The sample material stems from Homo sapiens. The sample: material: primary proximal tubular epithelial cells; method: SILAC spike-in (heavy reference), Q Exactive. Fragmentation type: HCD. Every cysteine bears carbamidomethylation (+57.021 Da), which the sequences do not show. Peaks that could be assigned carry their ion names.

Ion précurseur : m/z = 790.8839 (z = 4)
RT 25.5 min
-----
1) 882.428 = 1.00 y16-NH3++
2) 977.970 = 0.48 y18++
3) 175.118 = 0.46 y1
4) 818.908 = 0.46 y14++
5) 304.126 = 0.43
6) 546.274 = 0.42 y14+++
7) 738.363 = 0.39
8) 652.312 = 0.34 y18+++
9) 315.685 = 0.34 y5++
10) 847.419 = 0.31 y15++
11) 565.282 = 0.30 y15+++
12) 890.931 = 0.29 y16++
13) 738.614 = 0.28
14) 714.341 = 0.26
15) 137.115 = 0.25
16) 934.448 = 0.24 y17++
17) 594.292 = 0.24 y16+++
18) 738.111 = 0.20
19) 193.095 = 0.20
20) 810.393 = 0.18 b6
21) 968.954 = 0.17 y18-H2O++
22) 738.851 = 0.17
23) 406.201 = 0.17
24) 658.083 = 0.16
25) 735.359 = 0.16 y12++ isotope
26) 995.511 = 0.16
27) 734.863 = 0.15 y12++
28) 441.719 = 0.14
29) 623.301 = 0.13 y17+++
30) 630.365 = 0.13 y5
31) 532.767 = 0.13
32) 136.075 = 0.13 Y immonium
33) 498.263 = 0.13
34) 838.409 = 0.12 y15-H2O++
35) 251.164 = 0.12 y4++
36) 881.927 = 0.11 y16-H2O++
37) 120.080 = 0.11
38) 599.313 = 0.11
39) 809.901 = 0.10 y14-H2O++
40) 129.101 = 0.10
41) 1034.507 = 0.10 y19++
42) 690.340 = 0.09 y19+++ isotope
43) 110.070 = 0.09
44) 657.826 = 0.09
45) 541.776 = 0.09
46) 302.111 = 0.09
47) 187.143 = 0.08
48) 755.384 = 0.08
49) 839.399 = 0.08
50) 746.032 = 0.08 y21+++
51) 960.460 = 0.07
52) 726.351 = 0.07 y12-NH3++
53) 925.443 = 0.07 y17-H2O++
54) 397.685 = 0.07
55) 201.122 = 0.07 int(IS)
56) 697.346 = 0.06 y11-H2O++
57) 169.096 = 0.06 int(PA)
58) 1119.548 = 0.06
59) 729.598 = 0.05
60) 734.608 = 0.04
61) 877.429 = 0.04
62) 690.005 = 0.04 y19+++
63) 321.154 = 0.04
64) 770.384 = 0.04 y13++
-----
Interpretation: RYMM[Oxidation]IVDPAISSSGPAGSYRPYDEGLRR
Conf.: weak
Alternative assignments: RYM[Oxidation]MIVDPAISSSGPAGSYRPYDEGLRR [very weak]
Same sequence; the site is what is uncertain.
Protein: Lysosomal alpha-glucosidase (GAA, P10253)
Protein positions: 437-464
Protein's organism: Homo sapiens
Measured neutral mass: 3159.506 Da